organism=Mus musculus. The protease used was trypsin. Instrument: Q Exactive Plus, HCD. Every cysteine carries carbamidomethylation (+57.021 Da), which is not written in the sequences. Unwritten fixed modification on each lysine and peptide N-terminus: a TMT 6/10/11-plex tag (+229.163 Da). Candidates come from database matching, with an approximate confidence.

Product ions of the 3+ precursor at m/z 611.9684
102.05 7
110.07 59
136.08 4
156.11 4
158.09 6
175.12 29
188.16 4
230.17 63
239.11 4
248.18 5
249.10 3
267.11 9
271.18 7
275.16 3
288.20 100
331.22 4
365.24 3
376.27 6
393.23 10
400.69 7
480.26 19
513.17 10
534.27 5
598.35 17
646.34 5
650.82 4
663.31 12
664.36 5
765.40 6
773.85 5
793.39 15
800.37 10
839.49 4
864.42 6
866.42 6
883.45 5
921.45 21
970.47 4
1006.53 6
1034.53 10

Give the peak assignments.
{"175.12": "y1", "288.20": "y2", "534.27": "y4", "663.31": "y5", "800.37": "y6", "400.69": "y6++", "970.47": "y8", "393.23": "b1", "480.26": "b2", "793.39": "b5", "864.42": "b6", "921.45": "b7", "1034.53": "b8", "650.82": "b10++", "773.85": "b12++", "158.09": "y1-NH3", "271.18": "y2-NH3", "646.34": "b4-H2O", "365.24": "a1", "765.40": "a5", "1006.53": "a8", "239.11": "HE-CO internal", "249.10": "HE-H2O internal", "267.11": "HE internal", "513.17": "HEMD internal", "102.05": "E immonium", "110.07": "H immonium", "136.08": "Y immonium", "230.17": "whole tag"}

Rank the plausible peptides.
#1 YSPSEAGLHEMDIR [confident, 99%]

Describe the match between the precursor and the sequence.
m/z (calc) = 611.9716; error = -5.2 ppm.